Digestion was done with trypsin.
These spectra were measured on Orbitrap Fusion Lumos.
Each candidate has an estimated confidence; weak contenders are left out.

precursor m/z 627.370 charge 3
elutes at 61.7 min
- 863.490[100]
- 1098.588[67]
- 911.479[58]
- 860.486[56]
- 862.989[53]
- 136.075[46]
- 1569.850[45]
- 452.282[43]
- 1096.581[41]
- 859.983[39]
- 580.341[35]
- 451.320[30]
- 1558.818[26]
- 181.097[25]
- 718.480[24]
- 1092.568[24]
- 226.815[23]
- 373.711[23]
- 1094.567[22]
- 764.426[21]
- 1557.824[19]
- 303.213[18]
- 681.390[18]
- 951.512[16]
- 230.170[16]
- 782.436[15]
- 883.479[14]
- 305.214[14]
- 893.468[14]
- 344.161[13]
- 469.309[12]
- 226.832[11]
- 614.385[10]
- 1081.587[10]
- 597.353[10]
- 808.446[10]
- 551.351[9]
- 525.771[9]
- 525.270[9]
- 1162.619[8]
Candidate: [TMTpro]-EAAMRGEIPGLK[TMTpro]
Assignment confidence: probable
Modifications: a TMTpro tag on the N-terminus and a TMTpro tag on K12; Formula: C70[13C]14H144N18[15N]4O23S; Theoretical neutral mass: 1879.0846 Da; Matched intensity: 9%; Bonds covered: 3 of 11; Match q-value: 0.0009
Fragment matches:
- intact tag, 305.214
- y1, 451.320
- b7 2+, 525.270
- b7 2+ iso1, 525.771
- y4, 718.480
- b8, 1162.619